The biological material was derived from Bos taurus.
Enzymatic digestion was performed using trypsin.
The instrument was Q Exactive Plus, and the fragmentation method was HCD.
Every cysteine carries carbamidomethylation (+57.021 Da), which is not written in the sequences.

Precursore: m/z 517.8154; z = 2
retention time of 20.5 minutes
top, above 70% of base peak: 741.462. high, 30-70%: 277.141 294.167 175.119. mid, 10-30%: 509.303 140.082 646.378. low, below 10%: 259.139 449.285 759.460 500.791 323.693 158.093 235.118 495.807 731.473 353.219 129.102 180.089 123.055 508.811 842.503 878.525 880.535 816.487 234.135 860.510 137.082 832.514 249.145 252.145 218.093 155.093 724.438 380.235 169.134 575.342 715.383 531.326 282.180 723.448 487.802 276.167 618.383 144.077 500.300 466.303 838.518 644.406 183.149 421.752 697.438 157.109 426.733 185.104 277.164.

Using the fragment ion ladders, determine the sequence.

The uncharged mass of the precursor at m/z 517.8154 (2+) is 1033.616 Da.

The y series goes from the C-terminus, and its starting value is water plus a proton (19.018):
y1 175.119: +156.101 = R
y2 276.167: +101.048 = T
y 531.326: +255.159 = possibly R + V
y 644.406: +113.080 = L/I
y 741.462: +97.056 = P
Beyond the last y ion, up to the whole peptide (MH+): 293.16 = possibly H + R

Starting from a proton (1.007), the b series reads from the N-terminus:
b2 294.167: +293.160 = possibly H + R
b 575.342: +281.175 = a stretch of undetermined residues
b 646.378: +71.036 = A
b 759.460: +113.082 = L/I
b 860.510: +101.050 = T
From the final b ion to the full peptide (MH+, water subtracted): 156.10 = R

b 575.342 plus y 531.326 differs from the neutral mass plus two protons by 71.04 = A

Result: <gap 293.160>PLAALTR, incomplete where a mass is shown. I and L are not distinguished.

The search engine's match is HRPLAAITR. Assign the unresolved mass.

293.160 Da is HR, whose residues add up to 293.160.
Whole peptide: calculated 1033.614 Da, measured 1033.616.

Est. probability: 99%
Annotation: 157.11 y1-18; 158.09 y1-17; 175.12 y1; 259.14 y2-17; 276.17 y2; 277.14 b2-17; 282.18 int(PLA); 294.17 b2; 323.69 b6(2+); 353.22 int(PLAA); 380.24 b7(2+); 421.75 b8-18(2+); 449.29 y8(2+); 466.30 int(PLAAI); 508.81 precursor-18(2+); 509.30 precursor-17(2+); 531.33 y5; 575.34 b5; 618.38 a6; 644.41 y6; 646.38 b6; 723.45 y7-18; 724.44 y7-17; 741.46 y7; 759.46 b7; 832.51 a8; 842.50 b8-18; 860.51 b8; 880.54 y8-17